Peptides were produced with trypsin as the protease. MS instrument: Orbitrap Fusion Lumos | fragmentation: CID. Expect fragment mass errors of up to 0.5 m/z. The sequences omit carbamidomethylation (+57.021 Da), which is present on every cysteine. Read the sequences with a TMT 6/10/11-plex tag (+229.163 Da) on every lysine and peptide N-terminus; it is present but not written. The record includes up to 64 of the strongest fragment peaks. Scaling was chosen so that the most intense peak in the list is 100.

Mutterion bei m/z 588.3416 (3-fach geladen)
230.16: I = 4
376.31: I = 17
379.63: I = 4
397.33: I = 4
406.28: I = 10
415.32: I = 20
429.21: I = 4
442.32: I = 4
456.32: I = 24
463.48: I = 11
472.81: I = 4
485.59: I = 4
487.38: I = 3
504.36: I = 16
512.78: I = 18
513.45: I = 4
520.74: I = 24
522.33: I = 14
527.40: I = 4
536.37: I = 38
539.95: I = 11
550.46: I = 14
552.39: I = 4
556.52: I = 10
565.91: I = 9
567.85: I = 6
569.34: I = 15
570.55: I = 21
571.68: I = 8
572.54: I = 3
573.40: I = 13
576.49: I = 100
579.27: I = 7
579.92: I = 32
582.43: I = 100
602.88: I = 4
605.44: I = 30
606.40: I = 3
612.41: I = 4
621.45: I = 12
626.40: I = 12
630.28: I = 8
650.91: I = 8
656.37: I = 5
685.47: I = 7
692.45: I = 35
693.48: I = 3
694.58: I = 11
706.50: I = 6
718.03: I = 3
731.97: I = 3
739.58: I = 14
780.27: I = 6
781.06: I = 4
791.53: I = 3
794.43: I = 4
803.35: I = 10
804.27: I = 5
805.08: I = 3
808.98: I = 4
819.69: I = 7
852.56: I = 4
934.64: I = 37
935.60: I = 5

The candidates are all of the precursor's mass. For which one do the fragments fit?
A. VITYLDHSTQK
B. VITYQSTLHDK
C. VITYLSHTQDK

The answer is A. Compare the matched b and y ions: 15 for A, 5 for B and 10 for C.

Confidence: almost certain
Marked peaks: 376.31 (y1), 504.36 (y2), 605.44 (y3), 692.45 (y4), 415.32 (y5++), 472.81 (y6++), 718.03 (y10++), 442.32 (b2), 706.50 (b4), 819.69 (b5), 934.64 (b6), 536.37 (b7++), 579.92 (b8++), 630.28 (b9++), 694.58 (b10++), 487.38 (y2-NH3), 406.28 (y5-H2O++), 621.45 (b9-H2O++), 582.43 (parent-H2O+++), 606.40 (y3 iso1), 693.48 (y4 iso1), 935.60 (b6 iso1)